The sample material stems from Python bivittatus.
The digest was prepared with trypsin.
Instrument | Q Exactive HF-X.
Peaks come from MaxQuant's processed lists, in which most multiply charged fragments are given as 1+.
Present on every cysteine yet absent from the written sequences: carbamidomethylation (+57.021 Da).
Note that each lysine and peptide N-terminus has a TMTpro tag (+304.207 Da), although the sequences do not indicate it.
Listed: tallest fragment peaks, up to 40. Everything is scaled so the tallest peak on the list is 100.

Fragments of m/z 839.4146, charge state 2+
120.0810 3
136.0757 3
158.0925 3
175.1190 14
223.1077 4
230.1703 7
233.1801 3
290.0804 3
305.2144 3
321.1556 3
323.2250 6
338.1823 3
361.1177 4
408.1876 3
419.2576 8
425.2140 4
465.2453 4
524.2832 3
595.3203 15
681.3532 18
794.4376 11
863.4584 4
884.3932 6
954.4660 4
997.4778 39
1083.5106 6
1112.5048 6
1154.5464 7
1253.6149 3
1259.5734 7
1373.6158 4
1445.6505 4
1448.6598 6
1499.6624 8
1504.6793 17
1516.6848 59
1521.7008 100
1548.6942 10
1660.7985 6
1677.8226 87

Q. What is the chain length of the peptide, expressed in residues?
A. Number of residues: 11.

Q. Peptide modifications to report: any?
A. The answer is no.

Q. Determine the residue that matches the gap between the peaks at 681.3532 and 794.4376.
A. Gap of 113.0844 observed, consistent with residue mass 113.0841 for leucine or isoleucine (L/I).

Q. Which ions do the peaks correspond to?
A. 175.1190 -> y1+ +R, 338.1823 -> y2+ +Y, 425.2140 -> y3+ +S, 524.2832 -> y4+ +V, 595.3203 -> y5+ +A, 884.3932 -> y7+ +CE, 997.4778 -> y8+ +I, 1112.5048 -> y9+ +D, 1259.5734 -> y10+ +F, 419.2576 -> b1+ +N, 681.3532 -> b3+ +FD, 794.4376 -> b4+ +I, 954.4660 -> b5+ +C, 1083.5106 -> b6+ +E, 1154.5464 -> b7+ +A, 1253.6149 -> b8+ +V, 158.0925 -> y1-NH3+, 321.1556 -> y2-NH3+, 408.1876 -> y3-NH3+, 1677.8226 -> precursor+, 361.1177 -> internal CEA, 120.0810 -> F immonium, 136.0757 -> Y immonium, 305.2144 -> intact tag

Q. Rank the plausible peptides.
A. NFDICEAVSYR [almost certain, 99%]

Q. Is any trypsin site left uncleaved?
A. None were missed.

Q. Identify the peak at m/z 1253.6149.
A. m/z 1253.6149: b8+, the first 8 residues (NFDICEAV), charge 1+.

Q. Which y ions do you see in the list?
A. y1, y2, y3, y4, y5, y7, y8, y9 and y10.

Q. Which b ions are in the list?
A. b1, b3, b4, b5, b6, b7 and b8.